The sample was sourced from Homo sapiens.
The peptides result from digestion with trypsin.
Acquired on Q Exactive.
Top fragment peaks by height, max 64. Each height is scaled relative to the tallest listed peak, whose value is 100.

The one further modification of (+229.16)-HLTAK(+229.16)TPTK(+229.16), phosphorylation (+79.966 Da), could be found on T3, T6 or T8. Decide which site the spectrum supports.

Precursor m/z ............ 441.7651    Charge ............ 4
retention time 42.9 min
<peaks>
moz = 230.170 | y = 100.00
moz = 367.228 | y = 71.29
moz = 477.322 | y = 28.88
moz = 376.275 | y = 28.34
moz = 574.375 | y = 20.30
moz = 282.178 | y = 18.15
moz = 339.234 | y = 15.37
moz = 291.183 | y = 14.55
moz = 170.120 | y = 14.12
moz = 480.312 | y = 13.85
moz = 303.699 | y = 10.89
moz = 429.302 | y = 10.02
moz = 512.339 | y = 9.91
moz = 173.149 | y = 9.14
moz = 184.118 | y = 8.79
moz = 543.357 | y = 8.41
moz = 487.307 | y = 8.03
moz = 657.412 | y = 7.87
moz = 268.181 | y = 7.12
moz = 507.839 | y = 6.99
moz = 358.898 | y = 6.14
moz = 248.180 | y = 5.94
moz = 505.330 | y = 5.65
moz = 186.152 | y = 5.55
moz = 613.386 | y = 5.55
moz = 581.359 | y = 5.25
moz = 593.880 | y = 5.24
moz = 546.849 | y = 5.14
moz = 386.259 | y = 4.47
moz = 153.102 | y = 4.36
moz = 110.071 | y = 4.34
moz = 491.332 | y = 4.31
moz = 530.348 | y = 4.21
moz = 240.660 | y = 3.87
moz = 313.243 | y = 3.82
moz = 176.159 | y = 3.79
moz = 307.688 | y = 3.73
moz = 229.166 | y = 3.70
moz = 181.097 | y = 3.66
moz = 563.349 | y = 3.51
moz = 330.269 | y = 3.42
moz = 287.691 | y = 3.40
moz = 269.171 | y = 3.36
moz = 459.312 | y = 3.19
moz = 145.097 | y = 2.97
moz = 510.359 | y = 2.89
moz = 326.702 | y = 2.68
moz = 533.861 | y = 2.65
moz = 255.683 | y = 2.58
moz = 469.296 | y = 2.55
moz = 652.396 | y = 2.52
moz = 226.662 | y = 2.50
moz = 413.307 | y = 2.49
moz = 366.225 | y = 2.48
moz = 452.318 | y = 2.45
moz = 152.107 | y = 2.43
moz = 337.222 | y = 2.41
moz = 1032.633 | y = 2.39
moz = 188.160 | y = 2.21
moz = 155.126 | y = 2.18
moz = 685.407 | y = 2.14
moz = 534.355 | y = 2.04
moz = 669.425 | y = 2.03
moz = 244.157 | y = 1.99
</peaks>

The modified site is T6, giving (+229.16)-HLTAK(+229.16)T(+79.97)PTK(+229.16). The modification must be on T6, not on T8, to fit y3 2+ at 287.691, y2 at 477.322 and y3 at 574.375. Localization to T6 is in line with b3 2+ at 291.183, b5 2+ at 505.330 and b3 at 581.359; localization to T3 is not.

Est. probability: 0.99
Annotated peaks:
m/z 376.275: y1
m/z 477.322: y2
m/z 574.375: y3
m/z 287.691: y3 2+
m/z 367.228: b1
m/z 184.118: b1 2+
m/z 480.312: b2
m/z 240.660: b2 2+
m/z 581.359: b3
m/z 291.183: b3 2+
m/z 652.396: b4
m/z 326.702: b4 2+
m/z 505.330: b5 2+
m/z 337.222: b5 3+
m/z 459.312: y2-H2O
m/z 657.412: y4-H3PO4
m/z 507.839: y5-H3PO4 2+
m/z 543.357: y6-H3PO4 2+
m/z 593.880: y7-H3PO4 2+
m/z 563.349: b3-H2O
m/z 282.178: b3-H2O 2+
m/z 546.849: b6-H3PO4 2+
m/z 339.234: a1
m/z 452.318: a2
m/z 429.302: internal AK(+229.16)
m/z 512.339: internal TAK(+229.16)-H2O
m/z 530.348: internal TAK(+229.16)
m/z 110.071: imm. H
m/z 230.170: intact tag